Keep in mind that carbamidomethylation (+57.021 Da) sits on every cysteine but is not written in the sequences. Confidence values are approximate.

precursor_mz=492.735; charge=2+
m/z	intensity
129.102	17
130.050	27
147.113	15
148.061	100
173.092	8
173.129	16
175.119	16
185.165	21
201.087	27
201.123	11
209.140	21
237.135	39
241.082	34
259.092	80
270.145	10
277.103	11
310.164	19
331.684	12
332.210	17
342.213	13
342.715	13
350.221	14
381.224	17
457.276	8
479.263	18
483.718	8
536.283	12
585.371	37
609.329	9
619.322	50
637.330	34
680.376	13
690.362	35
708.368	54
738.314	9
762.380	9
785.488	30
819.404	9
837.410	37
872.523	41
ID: HVLEGTAEE (confidence 99%)
PTMs: none; Calculated mass: 983.4560 Da; Bond coverage: 7 of 8; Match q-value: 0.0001; Protein: V-type proton ATPase 116 kDa subunit a 4 (Atp6v0a4, Q920R6); Protein's organism: Mus musculus; Precursor neutral mass: 983.455 Da
What each peak is:
m/z 130.050: y1-H2O
m/z 148.061: y1
m/z 173.092: internal-TA
m/z 201.087: internal-AE
m/z 209.140: a2
m/z 237.135: b2
m/z 259.092: y2-H2O
m/z 277.103: y2
m/z 310.164: b6-H2O++
m/z 332.210: b3-H2O
m/z 350.221: b3
m/z 479.263: b4
m/z 536.283: b5
m/z 619.322: b6-H2O
m/z 637.330: b6
m/z 680.376: a7
m/z 690.362: b7-H2O
m/z 708.368: b7
m/z 819.404: b8-H2O
m/z 837.410: b8

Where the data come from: The material is from Mus musculus. The sample: material: kidney; time: adult; extract: 80S ribosome (monosome) proteins. Proteins were cut into peptides with trypsin. Instrument and fragmentation method: Orbitrap Fusion Lumos, HCD.